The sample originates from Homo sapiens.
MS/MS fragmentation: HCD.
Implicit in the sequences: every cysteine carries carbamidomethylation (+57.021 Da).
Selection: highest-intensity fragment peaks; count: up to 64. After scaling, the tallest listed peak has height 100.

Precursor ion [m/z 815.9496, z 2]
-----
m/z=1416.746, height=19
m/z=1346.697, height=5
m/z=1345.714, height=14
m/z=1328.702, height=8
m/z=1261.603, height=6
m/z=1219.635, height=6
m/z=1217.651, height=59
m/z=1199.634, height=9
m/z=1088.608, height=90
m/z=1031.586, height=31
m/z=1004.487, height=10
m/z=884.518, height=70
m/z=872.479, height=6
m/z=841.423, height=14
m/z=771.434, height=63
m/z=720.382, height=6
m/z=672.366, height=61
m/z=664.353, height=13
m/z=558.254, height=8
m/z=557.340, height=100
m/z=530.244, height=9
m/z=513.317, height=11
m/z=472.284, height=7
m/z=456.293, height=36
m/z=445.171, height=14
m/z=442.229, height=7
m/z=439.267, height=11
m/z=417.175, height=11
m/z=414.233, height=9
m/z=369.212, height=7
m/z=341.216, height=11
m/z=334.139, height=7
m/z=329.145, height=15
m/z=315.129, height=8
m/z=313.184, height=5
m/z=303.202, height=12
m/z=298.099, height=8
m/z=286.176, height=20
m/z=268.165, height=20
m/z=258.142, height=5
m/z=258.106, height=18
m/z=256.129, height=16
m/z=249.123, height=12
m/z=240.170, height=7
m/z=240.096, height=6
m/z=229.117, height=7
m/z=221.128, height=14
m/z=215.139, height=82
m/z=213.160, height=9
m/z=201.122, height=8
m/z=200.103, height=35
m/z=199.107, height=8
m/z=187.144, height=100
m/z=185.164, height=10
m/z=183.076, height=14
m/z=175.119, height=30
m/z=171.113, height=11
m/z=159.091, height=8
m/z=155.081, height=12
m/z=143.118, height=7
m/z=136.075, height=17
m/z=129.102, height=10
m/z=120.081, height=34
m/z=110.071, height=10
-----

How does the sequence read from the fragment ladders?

From precursor m/z 815.9496 and charge 2+, the neutral mass comes to 1629.885 Da.

y ions: C-terminus first, starting mass water plus a proton (19.018):
y1 175.119: +156.101 = R
y? 456.293: +281.174 = a gap, left open
y? 557.340: +101.047 = T
y? 672.366: +115.026 = D
y? 771.434: +99.068 = V
y? 884.518: +113.084 = L/I
y? 1031.586: +147.068 = F
y? 1088.608: +57.022 = G
y? 1217.651: +129.043 = E
y? 1345.714: +128.063 = Q
y? 1416.746: +71.032 = A
Gap from the last y ion to MH+: 214.15 = a gap consistent with L/I + T

b series, read from the N-terminus, beginning at a proton (1.007):
b2 215.139: +214.132 = a gap consistent with L/I + T
b3 286.176: +71.037 = A
b4 414.233: +128.057 = Q

From these steps alone: <214.132>AQEGFLVDT<281.174>R. Any L could be I.

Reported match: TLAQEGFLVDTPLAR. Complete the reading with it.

214.132: TL, 214.132 by calculation
281.174: PLA, 281.174 by calculation
Calculated mass 1629.873 Da; observed 1629.885 Da.

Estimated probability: 0.90
Matched peaks:
ion	m/z
y1	175.119
y4	456.293
y5	557.340
y6	672.366
y7	771.434
y8	884.518
y9	1031.586
y10	1088.608
y11	1217.651
y12	1345.714
y13	1416.746
b2	215.139
b3	286.176
b4	414.233
y4-NH3	439.267
y11-H2O	1199.634
y12-H2O^2+	664.353
b3-H2O	268.165
a2	187.144
int TP-CO	171.113
int LV-CO	185.164
int TP	199.107
int AQ	200.103
int LV	213.160
int QE-H2O	240.096
int QE	258.106
int LAQ	313.184
int QEG	315.129
int AQE	329.145
int EGF	334.139
int LAQE	442.229
F immonium	120.081